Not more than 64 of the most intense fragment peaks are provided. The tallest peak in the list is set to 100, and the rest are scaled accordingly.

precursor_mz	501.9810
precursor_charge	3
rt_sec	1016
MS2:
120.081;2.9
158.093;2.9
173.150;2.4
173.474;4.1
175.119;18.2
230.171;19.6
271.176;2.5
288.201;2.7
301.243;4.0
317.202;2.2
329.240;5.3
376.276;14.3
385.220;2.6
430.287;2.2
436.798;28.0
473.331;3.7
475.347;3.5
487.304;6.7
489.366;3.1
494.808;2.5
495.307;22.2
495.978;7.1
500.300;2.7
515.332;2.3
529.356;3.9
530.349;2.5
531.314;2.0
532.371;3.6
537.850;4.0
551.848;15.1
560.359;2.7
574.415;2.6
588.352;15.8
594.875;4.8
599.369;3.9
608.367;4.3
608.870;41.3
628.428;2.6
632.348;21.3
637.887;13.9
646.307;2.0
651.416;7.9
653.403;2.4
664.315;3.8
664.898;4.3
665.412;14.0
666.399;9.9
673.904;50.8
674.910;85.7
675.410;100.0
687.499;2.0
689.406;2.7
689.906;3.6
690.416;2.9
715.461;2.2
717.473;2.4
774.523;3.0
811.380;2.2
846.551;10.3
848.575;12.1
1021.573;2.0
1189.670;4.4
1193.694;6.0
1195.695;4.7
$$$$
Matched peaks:
- 158.093: y1-NH3
- 175.119: y1
- 230.171: tag ion
- 271.176: y2-NH3
- 288.201: y2
- 301.243: a1
- 329.240: b1
- 385.220: y3-NH3
- 436.798: y5(2+)
- 495.307: b5(2+)
- 495.978: precursor-H2O(3+)
- 515.332: y4
- 551.848: b6(2+)
- 588.352: y8(2+)
- 608.870: b7(2+)
- 632.348: b4
- 665.412: b8(2+)
Putative IDs:
1. [+229.1629]-VSTDK[+229.1629]LNIR, firm
Calculated mass: 1502.9186 Da | Mass error: +1.7 ppm | Precursor neutral mass: 1502.921 Da

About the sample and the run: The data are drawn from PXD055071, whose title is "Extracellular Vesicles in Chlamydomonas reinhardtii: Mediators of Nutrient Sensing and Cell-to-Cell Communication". Source organism: Chlamydomonas reinhardtii. Sample conditions: material: extracellular vesicles from culture medium. The digest was prepared with trypsin. Spectra were acquired by HCD fragmentation; the instrument was Orbitrap Fusion.